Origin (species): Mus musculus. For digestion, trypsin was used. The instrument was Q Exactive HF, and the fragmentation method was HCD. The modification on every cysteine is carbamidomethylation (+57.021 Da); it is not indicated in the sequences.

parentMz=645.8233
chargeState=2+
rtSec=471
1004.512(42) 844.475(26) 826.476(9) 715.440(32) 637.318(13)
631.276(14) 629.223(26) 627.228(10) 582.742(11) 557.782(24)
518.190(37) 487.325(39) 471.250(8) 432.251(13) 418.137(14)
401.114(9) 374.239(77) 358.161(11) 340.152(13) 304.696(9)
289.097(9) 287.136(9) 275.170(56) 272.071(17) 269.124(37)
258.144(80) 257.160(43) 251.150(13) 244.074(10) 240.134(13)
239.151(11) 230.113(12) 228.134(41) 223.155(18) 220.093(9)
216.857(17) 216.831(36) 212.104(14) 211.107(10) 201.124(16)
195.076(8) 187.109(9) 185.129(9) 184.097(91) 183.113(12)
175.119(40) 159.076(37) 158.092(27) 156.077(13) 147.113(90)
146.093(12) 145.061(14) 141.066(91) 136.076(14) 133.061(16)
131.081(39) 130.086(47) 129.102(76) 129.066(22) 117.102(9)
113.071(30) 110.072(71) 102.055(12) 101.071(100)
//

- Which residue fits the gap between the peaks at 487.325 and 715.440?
  Spacing 228.115 -> lysine (K) with succinylation, residue mass 228.111.

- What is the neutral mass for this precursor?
  1289.632 Da, where the mass equals 2 times (m/z − 1.00728).

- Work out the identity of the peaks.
  101.071 = imm. Q | 102.055 = imm. E | 129.102 = y1-H2O | 130.086 = y1-NH3 | 131.081 = a2 | 141.066 = b2-H2O | 147.113 = y1 | 159.076 = b2 | 212.104 = int. TQ-H2O | 228.134 = int. VQ | 230.113 = int. TQ | 257.160 = y2-H2O | 258.144 = y2-NH3 | 269.124 = b3-H2O | 275.170 = y2 | 287.136 = b3 | 289.097 = int. QC | 340.152 = int. EK[Succinyl]-H2O | 358.161 = int. EK[Succinyl] | 374.239 = y3 | 418.137 = int. QCE | 487.325 = y4 | 518.190 = int. CEK[Succinyl] | 557.782 = y8-H2O++ | 631.276 = int. CEK[Succinyl]I | 637.318 = parent-NH3++ | 715.440 = y5 | 826.476 = y6-H2O | 844.475 = y6 | 1004.512 = y7

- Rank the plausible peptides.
  * GTQCEK[Succinyl]IVQK (very strong, 99%)

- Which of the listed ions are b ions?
  b2 and b3.